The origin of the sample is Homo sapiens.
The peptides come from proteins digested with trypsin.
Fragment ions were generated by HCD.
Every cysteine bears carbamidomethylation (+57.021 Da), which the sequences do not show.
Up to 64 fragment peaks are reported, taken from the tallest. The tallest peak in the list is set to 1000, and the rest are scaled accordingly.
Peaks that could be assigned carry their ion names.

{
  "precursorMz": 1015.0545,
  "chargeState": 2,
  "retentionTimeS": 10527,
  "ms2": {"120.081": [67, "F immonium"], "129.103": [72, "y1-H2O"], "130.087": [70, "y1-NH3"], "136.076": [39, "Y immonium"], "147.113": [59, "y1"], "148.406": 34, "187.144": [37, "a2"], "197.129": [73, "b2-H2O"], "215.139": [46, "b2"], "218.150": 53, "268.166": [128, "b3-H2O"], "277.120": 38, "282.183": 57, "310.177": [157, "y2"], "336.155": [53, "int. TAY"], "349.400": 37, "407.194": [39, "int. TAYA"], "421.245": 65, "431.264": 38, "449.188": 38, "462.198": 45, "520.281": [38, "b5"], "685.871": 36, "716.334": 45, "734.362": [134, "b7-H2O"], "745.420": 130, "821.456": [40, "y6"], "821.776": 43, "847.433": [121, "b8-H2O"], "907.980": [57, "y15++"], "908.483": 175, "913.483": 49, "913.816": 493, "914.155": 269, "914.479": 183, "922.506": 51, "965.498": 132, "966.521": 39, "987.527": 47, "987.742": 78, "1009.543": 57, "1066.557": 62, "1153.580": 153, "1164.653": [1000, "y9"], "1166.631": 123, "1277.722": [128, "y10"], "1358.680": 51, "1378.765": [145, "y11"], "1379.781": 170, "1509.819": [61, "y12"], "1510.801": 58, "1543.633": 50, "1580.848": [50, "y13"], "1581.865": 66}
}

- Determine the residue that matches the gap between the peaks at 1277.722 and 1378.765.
  The residue mass of threonine (T) is 101.048, which matches the gap of 101.043.

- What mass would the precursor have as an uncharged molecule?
  Computed: 2028.094 Da. Method: (m/z − 1.00728) × 2.

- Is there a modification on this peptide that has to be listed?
  No modifications to list.

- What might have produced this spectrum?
  LTAYAMTIPFVRQQVYK
Estimated confidence: 99%

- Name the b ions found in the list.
  b2 and b5.

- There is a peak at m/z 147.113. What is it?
  Identity of m/z 147.113: y1 - the last residue (K), charge 1+.

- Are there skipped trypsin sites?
  Uncut after R12; total 1.

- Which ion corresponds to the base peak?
  The ion observed at m/z 1164.653 is y9. It represents the last 9 residues (PFVRQQVYK), charge 1+.